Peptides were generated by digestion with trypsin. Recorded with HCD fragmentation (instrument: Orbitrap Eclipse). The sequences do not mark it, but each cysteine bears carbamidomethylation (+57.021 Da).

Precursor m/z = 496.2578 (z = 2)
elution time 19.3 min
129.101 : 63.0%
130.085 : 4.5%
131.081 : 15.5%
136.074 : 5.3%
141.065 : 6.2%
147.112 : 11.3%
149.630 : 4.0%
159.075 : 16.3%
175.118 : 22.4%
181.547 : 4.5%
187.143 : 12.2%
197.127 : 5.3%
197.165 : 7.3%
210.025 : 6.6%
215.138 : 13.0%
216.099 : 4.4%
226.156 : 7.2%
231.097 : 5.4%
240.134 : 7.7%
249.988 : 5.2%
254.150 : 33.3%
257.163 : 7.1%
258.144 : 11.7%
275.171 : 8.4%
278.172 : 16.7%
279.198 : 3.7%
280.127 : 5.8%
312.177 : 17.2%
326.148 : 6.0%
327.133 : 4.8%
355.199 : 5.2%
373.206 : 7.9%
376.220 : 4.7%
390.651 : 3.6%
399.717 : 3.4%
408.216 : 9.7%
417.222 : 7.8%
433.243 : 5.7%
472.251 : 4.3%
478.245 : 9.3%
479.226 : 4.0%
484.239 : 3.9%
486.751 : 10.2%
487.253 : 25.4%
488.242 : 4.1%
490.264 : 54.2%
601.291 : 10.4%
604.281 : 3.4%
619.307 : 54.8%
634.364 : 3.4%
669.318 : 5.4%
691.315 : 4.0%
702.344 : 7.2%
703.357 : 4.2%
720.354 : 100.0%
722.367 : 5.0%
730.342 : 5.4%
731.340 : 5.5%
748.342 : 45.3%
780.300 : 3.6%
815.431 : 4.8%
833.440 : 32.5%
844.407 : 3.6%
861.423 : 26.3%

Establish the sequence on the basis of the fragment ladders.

With a charge of 2+, the precursor at m/z 496.2578 amounts to 990.501 Da as a neutral molecule.

y-ion series, C-terminus onward, starting at 19.018 (water plus a proton):
y1 147.112: +128.094 = K
y2 275.171: +128.059 = Q
y3 376.220: +101.049 = T
y4 433.243: +57.023 = G
y5 490.264: +57.021 = G
y6 619.307: +129.043 = E
y7 720.354: +101.047 = T
y8 833.440: +113.086 = L/I
Last y ion to whole peptide (MH+): 158.07 = tentatively A + S, or G + T, order unknown

b series | from N-terminus | start H+ (1.007):
b2 159.075: +158.068 = tentatively A + S, or G + T, order unknown
b4 373.206: +214.131 = tentatively L/I + T, order unknown

What the steps support is (158.068 Da)LTEGGTQK; they leave the rest open. Each L may be isoleucine.

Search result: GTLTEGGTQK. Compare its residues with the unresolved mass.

158.068: GT, 158.069 by calculation
Total: 990.498 Da calculated, 990.501 Da from the precursor.

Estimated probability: 0.99
Labelled peaks: 147.112 y1, 275.171 y2, 376.220 y3, 433.243 y4, 490.264 y5, 619.307 y6, 720.354 y7, 833.440 y8, 417.222 y8^2, 159.075 b2, 373.206 b4, 129.101 y1-H2O, 130.085 y1-NH3, 257.163 y2-H2O, 258.144 y2-NH3, 472.251 y5-H2O, 601.291 y6-H2O, 702.344 y7-H2O, 815.431 y8-H2O, 408.216 y8-H2O^2, 141.065 b2-H2O, 254.150 b3-H2O, 355.199 b4-H2O, 484.239 b5-H2O, 131.081 a2, 487.253 parent-H2O^2, 187.143 int TL-CO, 197.127 int TL-H2O, 215.138 int TL, 216.099 int GGT, 231.097 int TE